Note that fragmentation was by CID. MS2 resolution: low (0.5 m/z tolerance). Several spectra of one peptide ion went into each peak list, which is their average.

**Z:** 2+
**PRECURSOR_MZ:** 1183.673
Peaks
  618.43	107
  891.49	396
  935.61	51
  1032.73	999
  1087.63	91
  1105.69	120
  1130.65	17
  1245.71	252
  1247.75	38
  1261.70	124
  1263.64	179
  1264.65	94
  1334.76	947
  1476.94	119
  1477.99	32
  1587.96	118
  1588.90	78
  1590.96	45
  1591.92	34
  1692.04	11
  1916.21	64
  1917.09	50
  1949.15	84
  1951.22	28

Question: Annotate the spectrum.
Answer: 935.61 y6+; 1032.73 y7+; 1261.70 y10+; 1590.96 y13+; 1692.04 y14+; 1949.15 y17+; 618.43 b3+; 891.49 b6+; 1105.69 b8+; 1263.64 b10+; 1334.76 b11+; 1587.96 b14+; 1916.21 b17+; 1087.63 b8-H2O+; 1245.71 b10-H2O+; 1264.65 b10+ M+1; 1588.90 b14+ M+1; 1591.92 y13+ M+1; 1917.09 b17+ M+1

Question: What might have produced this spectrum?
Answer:
#1 [iTRAQ8plex]-LAEGTDITSAAPGVSLQK[iTRAQ8plex], 0.99